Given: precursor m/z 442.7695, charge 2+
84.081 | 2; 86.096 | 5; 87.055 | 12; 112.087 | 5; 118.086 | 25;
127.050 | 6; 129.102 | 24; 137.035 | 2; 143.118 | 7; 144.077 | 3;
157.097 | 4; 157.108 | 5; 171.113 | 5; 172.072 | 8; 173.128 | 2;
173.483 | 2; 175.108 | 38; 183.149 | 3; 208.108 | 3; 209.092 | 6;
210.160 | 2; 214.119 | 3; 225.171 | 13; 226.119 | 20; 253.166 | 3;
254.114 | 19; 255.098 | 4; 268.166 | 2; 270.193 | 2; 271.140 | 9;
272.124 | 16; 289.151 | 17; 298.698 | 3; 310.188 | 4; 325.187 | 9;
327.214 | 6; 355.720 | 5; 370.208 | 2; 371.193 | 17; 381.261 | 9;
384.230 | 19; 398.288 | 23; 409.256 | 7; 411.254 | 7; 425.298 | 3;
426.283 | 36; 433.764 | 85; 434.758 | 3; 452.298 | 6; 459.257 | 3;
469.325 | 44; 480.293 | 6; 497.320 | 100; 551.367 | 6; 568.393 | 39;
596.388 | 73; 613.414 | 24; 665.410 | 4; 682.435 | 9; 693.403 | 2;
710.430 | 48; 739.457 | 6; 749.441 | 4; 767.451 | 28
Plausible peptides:
1. RIGVAVNGV (prob. 99%)
Modified residues: none
Chemical formula: C38H69N13O11
Matched intensity: 80%
Cleavages seen: 7 of 8
Protein: Transcription elongation factor A protein 3 (TCEA3, O75764)
Residues: 47-55
Organism: Homo sapiens
Precursor neutral mass: 883.524 Da
Stretches of unproven order: R1-I2
What each peak is:
84.081 | 2 [?]; 86.096 | 5 [imm L/I]; 87.055 | 12 [imm N]; 112.087 | 5 [imm R-NH3]; 118.086 | 25 [y1];
127.050 | 6 [?]; 129.102 | 24 [?]; 137.035 | 2 [?]; 143.118 | 7 [internal-IG-CO]; 144.077 | 3 [internal-NG-CO];
157.097 | 4 [y2-H2O]; 157.108 | 5 [?]; 171.113 | 5 [internal-IG]; 172.072 | 8 [internal-NG]; 173.128 | 2 [?];
173.483 | 2 [?]; 175.108 | 38 [y2]; 183.149 | 3 [?]; 208.108 | 3 [?]; 209.092 | 6 [?];
210.160 | 2 [?]; 214.119 | 3 [internal-VN]; 225.171 | 13 [?]; 226.119 | 20 [?]; 253.166 | 3 [b2-NH3];
254.114 | 19 [?]; 255.098 | 4 [?]; 268.166 | 2 [?]; 270.193 | 2 [b2]; 271.140 | 9 [y3-H2O];
272.124 | 16 [y3-NH3]; 289.151 | 17 [y3]; 298.698 | 3 [b6²⁺]; 310.188 | 4 [b3-NH3]; 325.187 | 9 [?];
327.214 | 6 [b3]; 355.720 | 5 [b7²⁺]; 370.208 | 2 [y4-H2O]; 371.193 | 17 [y4-NH3]; 381.261 | 9 [?];
384.230 | 19 [b8²⁺]; 398.288 | 23 [a4]; 409.256 | 7 [b4-NH3]; 411.254 | 7 [?]; 425.298 | 3 [?];
426.283 | 36 [b4]; 433.764 | 85 [precursor-H2O²⁺]; 434.758 | 3 [?]; 452.298 | 6 [?]; 459.257 | 3 [y5];
469.325 | 44 [a5]; 480.293 | 6 [b5-NH3]; 497.320 | 100 [b5]; 551.367 | 6 [?]; 568.393 | 39 [a6];
596.388 | 73 [b6]; 613.414 | 24 [?]; 665.410 | 4 [?]; 682.435 | 9 [a7]; 693.403 | 2 [b7-NH3];
710.430 | 48 [b7]; 739.457 | 6 [a8]; 749.441 | 4 [b8-H2O]; 767.451 | 28 [b8]

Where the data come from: Sample: Homo sapiens. These peptides were analyzed without prior protease digestion. These are HCD spectra acquired on Orbitrap Fusion.